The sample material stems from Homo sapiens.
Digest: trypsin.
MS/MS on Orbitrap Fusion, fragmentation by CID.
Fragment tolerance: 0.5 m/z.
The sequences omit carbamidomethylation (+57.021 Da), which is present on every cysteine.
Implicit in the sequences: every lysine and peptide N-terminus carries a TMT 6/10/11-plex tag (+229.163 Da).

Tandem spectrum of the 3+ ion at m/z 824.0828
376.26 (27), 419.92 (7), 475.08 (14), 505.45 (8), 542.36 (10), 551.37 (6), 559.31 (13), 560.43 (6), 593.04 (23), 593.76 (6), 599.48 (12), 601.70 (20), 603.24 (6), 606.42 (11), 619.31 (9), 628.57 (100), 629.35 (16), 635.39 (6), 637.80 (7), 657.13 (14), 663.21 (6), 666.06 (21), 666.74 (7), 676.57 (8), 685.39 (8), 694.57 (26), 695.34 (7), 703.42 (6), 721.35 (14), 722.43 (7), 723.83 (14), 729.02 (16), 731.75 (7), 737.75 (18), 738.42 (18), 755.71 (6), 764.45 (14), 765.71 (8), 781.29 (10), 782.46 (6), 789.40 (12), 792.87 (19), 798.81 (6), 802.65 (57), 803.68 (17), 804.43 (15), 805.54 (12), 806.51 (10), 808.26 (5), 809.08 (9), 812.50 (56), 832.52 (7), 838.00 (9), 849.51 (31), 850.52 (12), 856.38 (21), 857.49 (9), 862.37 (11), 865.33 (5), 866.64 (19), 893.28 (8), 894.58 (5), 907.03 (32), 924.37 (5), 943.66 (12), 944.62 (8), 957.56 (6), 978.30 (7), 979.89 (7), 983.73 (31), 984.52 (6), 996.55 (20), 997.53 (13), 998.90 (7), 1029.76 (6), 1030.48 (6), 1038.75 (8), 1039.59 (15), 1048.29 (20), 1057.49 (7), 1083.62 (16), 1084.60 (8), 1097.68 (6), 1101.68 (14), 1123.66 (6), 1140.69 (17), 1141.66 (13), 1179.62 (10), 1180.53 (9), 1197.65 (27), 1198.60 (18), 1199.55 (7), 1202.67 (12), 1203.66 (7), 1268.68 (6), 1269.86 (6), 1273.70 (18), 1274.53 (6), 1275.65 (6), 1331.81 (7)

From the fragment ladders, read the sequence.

Taking the precursor at m/z 824.0828 with its charge of 3+, we get a neutral mass of 2469.227 Da.

With water plus a proton (19.018) as the starting point, the y ladder from the C-terminus reads:
y1 376.26: +357.24 = K(+229.16)
y2 505.45: +129.19 = E
y3 606.42: +100.97 = T
y4 721.35: +114.93 = D
y5 849.51: +128.16 = Q
y6 996.55: +147.04 = F
y7 1083.62: +87.07 = S
y8 1140.69: +57.07 = G
y9 1197.65: +56.96 = G
y10 1268.68: +71.03 = A
Remaining mass between the last y ion and MH+: 1201.55 = a gap that this step does not resolve

b ladder, read from the N-terminal end, beginning with a proton (1.007):
b(n) 559.31: +558.30 = a gap that this step does not resolve
b(n) 943.66: +384.35 = a gap that this step does not resolve
b(n) 1030.48: +86.82 = S
b(n) 1101.68: +71.20 = A
b(n) 1202.67: +100.99 = T
b(n) 1273.70: +71.03 = A

From these steps alone: [gap 558.30][gap 384.35]SATAGGSFQDTEK.

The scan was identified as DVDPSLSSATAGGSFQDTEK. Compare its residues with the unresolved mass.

(+229.16)-DVD accounts for the 558.30 gap (calc. 558.285).
PSLS accounts for the 384.35 gap (calc. 384.201).
Whole peptide: calculated 2469.228 Da, measured 2469.227.

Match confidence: 0.99
Explained peaks: y1 376.26, y2 505.45, b3 559.31, b3 M+1 560.43, b10-H2O^2+ 593.04, y9^2+ 599.48, y3 606.42, b11-H2O^2+ 628.57, b12-H2O^2+ 657.13, b12^2+ 666.06, b13^2+ 694.57, y4-H2O 703.42, y4 721.35, y4 M+1 722.43, b14-H2O^2+ 729.02, y13^2+ 764.45, b15-H2O^2+ 802.65, y5-NH3 832.52, y5 849.51, y5 M+1 850.52, b16-H2O^2+ 866.64, b7 943.66, b7 M+1 944.62, b18^2+ 983.73, y6 996.55, y6 M+1 997.53, b8 1030.48, b19^2+ 1048.29, y7 1083.62, y7 M+1 1084.60, b9 1101.68, y8 1140.69, y8 M+1 1141.66, y9-H2O 1179.62, y9-H2O M+1 1180.53, y9 1197.65, y9 M+1 1198.60, b10 1202.67, b10 M+1 1203.66, y10 1268.68, b11 1273.70, b11 M+1 1274.53